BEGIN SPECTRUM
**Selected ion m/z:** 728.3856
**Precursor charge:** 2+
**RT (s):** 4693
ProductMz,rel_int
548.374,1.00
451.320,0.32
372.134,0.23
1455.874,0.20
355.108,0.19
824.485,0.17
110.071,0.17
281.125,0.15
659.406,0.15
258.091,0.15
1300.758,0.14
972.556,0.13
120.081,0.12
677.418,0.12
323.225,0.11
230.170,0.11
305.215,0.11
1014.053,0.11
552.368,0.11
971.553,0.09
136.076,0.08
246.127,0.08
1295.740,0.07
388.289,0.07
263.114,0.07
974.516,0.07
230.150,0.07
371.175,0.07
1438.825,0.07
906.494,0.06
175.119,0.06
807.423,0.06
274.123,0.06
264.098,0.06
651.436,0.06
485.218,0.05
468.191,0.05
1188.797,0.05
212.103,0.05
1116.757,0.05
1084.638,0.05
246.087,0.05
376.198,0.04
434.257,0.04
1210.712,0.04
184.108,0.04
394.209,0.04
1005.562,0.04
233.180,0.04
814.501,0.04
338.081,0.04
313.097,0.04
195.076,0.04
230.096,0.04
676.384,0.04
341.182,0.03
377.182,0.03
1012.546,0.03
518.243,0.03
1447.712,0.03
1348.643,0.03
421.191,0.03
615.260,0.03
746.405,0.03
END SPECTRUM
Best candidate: NPC(cam)IFFEPK(tmtpro) [very strong, 99%]
Modified residues: carbamidomethylation on C3 and a TMTpro tag on K9
Elemental formula: C62[13C]7H103N13[15N]2O17S
Calculated monoisotopic mass: 1454.7553 Da
Intensity explained: 54%
Backbone bonds with an ion: 7 of 8
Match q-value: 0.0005
Protein match: 2-oxoisovalerate dehydrogenase subunit beta, mitochondrial (Bckdhb, P35738)
Location: 231-239
Measured neutral mass: 1454.757 Da
Residues whose order the peaks leave open: N1-P2
Peak annotations: immonium F = 120.081, a2 = 184.108, b2-NH3 = 195.076, b2 = 212.103, PC(cam)-CO internal = 230.096, C(cam)I-CO internal = 246.127, PC(cam) internal = 258.091, C(cam)I internal = 274.123, tag ion = 305.215, b3-NH3 = 355.108, PC(cam)I internal = 371.175, b3 = 372.134, C(cam)IF internal = 421.191, y1 = 451.320, b4-NH3 = 468.191, b4 = 485.218, PC(cam)IF internal = 518.243, y2 = 548.374, b5-NH3 = 615.260, y3-H2O = 659.406, y3 = 677.418, y4 = 824.485, y5 = 971.553, y6 = 1084.638

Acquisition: The sample was obtained from Rattus norvegicus. Sample conditions: material: hippocampus; time: young adult (8 weeks old at start); tmt mix: ethanol gavage and water gavage rats; fraction: 1. enzyme=trypsin. Spectrometer: Q Exactive HF.